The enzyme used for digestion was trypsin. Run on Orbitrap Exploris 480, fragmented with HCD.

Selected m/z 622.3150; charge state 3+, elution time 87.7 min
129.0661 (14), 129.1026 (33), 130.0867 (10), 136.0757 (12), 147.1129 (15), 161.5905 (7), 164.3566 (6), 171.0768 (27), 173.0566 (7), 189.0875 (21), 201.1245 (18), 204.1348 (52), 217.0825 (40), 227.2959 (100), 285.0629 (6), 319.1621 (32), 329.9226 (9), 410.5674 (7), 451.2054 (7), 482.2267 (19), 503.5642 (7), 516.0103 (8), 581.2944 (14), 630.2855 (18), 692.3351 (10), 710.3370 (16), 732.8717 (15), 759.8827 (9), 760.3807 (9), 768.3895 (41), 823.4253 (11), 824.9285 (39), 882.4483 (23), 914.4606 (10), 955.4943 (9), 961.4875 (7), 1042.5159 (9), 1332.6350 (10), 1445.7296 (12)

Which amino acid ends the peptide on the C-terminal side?
It is lysine (K).

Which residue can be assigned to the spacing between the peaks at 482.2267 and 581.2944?
The step is 99.0677; valine (V) has residue mass 99.0684 and matches it.

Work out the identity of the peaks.
y1-H2O (129.1026) | y1-NH3 (130.0867) | immonium Y (136.0757) | y1 (147.1129) | internal DG (173.0566) | a2 (189.0875) | y2 (204.1348) | b2 (217.0825) | y3 (319.1621) | y4 (482.2267) | y5 (581.2944) | y6 (710.3370) | y12++ (732.8717) | y13-NH3++ (759.8827) | y13-NH3++ isotope (760.3807) | y13++ (768.3895) | y7 (823.4253) | y14++ (824.9285) | y15++ (882.4483) | b8 (914.4606) | b9 (1042.5159)

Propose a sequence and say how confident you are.
TDIADRLEQLEVYDGK [confident]

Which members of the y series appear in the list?
y1, y2, y3, y4, y5, y6, y7, y12, y13, y14 and y15.

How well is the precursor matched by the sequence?
Expected m/z 622.3144; deviation +0.9 ppm.

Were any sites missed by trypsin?
The missed-cleavage count is 1, with no cut after R6.